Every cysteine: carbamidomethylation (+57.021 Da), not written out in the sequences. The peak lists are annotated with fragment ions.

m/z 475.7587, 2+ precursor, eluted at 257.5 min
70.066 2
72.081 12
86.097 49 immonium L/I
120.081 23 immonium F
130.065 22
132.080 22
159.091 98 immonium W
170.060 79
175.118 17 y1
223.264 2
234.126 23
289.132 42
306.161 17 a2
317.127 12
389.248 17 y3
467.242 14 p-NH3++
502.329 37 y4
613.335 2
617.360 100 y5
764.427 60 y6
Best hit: WFDLTLR [0.99]
Calculated mass: 949.5022 Da
Precursor error: +0.7 ppm
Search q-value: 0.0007
Protein match: N-carbamoyl-beta-alanine amidohydrolase/allantoine amidohydrolase 2 (hyuC, Q88FQ3)
Residues: 224-230
Organism: Pseudomonas putida
Neutral mass: 949.503 Da

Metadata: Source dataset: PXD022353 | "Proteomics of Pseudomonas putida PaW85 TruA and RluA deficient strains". Source organism: Pseudomonas putida KT2440. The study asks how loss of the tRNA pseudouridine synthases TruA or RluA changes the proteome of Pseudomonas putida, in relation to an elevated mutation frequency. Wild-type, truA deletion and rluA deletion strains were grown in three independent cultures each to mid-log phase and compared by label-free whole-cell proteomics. Sample conditions: strain: PaW85 (KT2440 isogenic); material: whole cells; genotype: truA deletion; medium: M9 glucose + casamino acids; time: mid-log phase. The protease used was trypsin. The experiment used LTQ Orbitrap XL as its mass spectrometer.